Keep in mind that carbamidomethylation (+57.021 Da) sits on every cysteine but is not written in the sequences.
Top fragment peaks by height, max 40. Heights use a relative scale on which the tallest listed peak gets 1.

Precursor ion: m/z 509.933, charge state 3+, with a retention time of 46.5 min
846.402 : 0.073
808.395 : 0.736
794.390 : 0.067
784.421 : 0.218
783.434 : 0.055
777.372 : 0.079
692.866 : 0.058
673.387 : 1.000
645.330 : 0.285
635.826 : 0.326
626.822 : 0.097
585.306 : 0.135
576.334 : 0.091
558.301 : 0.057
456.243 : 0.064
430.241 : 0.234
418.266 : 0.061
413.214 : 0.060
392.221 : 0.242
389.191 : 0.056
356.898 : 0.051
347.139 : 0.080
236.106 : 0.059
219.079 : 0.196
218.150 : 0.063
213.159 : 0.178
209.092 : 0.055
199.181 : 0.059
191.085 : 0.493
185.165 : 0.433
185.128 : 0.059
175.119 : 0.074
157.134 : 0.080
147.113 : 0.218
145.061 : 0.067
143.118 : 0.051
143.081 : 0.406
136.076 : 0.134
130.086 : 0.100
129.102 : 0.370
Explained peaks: 147.113 y1 +K | 585.306 y10 2+ | 635.826 y11 2+ +T | 145.061 b2 +SG | 129.102 y1-H2O | 130.086 y1-NH3 | 626.822 y11-H2O 2+
What it could be: {"SGITGTTNKKDFMK": "probable"}
From protein: Centrosomal protein of 57 kDa (CEP57, Q86XR8)
Protein's organism: Homo sapiens
Residues whose order the peaks leave open: S1-G2, G5-M13
Probably mixed in: SMQPGTSLAK (2+, m/z 510.26): 218.150 y2 | 219.079 b2 | 347.139 b3 | 418.266 y4 | 576.334 y6 | 673.387 y7

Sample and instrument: The study's record names Homo sapiens and Mus musculus. The protease here was trypsin. Recorded on Q Exactive.